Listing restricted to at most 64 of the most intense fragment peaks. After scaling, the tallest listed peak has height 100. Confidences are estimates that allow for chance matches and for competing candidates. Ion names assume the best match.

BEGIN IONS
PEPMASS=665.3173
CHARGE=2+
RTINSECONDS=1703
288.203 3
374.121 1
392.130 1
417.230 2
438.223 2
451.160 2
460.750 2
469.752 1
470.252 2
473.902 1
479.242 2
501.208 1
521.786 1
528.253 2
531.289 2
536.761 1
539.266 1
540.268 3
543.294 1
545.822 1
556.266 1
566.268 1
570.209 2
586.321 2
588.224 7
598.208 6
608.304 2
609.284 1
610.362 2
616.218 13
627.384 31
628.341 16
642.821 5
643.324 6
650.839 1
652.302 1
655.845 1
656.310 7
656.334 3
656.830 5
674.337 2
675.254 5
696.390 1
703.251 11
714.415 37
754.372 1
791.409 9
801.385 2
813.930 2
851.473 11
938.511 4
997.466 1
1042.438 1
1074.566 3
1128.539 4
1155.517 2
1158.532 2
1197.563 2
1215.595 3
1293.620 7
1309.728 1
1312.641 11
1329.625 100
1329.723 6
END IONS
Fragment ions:
288.203,y2
374.121,b3-H2O
392.130,b3
417.230,y7-H2O^2
460.750,y8-H2O^2
469.752,y8^2
543.294,y9^2
588.224,a5
598.208,b5-H2O
610.362,y5-NH3
616.218,b5
627.384,y5
656.310,parent-H2O^2
675.254,a6
703.251,b6
714.415,y6
851.473,y7
938.511,y8
1042.438,b9
1155.517,b10
1329.625,parent
Best match: C(+39.99)TFSHSPIELR
Probability correct: 0.75
Close rivals: -
Observed mass: 1328.620 Da

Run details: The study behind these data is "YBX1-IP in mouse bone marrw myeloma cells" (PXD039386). Sample origin: Mus musculus. Recorded for this sample: material: bone marrow myeloma cells; treatment: immunoprecipitation with anti-YBX1 antibody; extract: YBX1 immunoprecipitate, in-gel trypsin digest. Enzymatic digestion was performed using trypsin. Tandem mass spectra were obtained on Q Exactive HF by means of CID fragmentation.